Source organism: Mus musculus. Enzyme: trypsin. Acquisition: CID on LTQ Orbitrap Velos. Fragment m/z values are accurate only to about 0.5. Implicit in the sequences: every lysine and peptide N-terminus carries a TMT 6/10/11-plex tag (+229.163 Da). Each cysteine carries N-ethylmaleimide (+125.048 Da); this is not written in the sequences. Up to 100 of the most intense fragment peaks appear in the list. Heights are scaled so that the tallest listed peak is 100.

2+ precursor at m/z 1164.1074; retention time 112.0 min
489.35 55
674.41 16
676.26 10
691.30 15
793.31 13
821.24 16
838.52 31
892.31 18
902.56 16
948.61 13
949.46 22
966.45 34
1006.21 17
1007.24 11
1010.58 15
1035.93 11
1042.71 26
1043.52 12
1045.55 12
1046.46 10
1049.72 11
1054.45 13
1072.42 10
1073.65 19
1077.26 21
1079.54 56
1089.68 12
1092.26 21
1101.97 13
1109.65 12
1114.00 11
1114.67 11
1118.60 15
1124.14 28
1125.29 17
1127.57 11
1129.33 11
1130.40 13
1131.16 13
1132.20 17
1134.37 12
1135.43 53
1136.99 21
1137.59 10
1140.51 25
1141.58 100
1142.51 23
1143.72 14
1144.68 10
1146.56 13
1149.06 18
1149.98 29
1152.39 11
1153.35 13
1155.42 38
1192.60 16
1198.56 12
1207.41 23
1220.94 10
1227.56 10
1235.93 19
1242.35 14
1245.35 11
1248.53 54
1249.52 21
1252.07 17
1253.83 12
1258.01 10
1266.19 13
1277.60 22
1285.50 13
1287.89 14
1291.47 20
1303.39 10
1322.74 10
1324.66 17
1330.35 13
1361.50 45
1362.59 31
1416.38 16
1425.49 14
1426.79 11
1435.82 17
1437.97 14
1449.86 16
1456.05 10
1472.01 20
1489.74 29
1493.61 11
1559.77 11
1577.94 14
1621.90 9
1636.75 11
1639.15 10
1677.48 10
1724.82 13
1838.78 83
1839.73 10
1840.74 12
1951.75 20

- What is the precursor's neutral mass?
  M = (m/z − 1.00728) × 2 = 2326.200 Da.

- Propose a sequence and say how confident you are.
  CYEAANEILQFSDLK (very strong, 99%)

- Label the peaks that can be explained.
  y2 489.35; y4 691.30; a4 793.31; b4 821.24; y5 838.52; b5 892.31; y6-17 949.46; y6 966.45; y7 1079.54; b7 1135.43; parent-18^2 1155.42; y8 1192.60; b8 1248.53; b8+i 1249.52; b9 1361.50; b9+i 1362.59; y10 1435.82; b10 or y11-17 1489.74; y12-18 1559.77; y12 1577.94; b11 1636.75; b13 1838.78; b13+i 1839.73

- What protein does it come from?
  Erythroid differentiation-related factor 1 (Edrf1, Q6GQV7), residues 812 to 826.